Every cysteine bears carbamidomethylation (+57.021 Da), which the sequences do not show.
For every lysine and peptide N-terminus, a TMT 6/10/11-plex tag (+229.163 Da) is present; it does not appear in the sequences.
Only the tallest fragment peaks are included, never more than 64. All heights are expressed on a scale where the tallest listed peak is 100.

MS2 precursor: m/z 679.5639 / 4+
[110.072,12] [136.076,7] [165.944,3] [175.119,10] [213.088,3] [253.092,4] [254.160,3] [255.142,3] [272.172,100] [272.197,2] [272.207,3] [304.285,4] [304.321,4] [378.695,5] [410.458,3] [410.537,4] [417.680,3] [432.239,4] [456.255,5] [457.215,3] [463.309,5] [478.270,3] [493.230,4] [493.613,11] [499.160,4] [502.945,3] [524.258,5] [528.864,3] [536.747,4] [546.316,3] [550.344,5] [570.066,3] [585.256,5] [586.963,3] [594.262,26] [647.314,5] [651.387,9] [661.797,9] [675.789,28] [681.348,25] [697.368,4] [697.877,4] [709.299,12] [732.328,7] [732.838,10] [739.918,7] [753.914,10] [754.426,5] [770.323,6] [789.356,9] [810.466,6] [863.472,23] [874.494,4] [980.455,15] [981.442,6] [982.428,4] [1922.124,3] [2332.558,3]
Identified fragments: 110.072 (immonium H) | 136.076 (immonium Y) | 175.119 (y1) | 213.088 (DP internal) | 253.092 (DH internal) | 254.160 (y2-H2O) | 255.142 (y2-NH3) | 272.172 (y2) | 457.215 (PIMD internal) | 493.230 (b7++) | 499.160 (MDHD internal) | 524.258 (y4) | 536.747 (b8++) | 585.256 (b9-H2O++) | 594.262 (b9++) | 647.314 (b4) | 675.789 (b10++) | 709.299 (PIMDHD internal) | 732.328 (b11++) | 770.323 (y6) | 789.356 (b12++) | 980.455 (y8)
Interpretation: SENSHSNSDYINASPIMDHDPR, 99%
Modifications: only the fixed ones
Formula: C109[13C]4H172N33[15N]O42S
Calculated monoisotopic mass: 2714.2194 Da
Precursor error: +2.6 ppm
Intensity explained: 57%
Bond coverage: 12 of 21
Protein match: Receptor-type tyrosine-protein phosphatase N2 (Ptprn2, Q63475)
Species: Rattus norvegicus
Precursor neutral mass: 2714.226 Da

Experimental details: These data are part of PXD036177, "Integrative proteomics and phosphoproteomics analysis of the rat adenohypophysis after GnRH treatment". The sample is from Rattus norvegicus. Conditions of this sample: material: adenohypophysis; multiplexed conditions: negative control and GnRH (gonadorelin) treated. Peptides were generated by digestion with trypsin. Mass spectrometer Q Exactive HF, fragmentation HCD.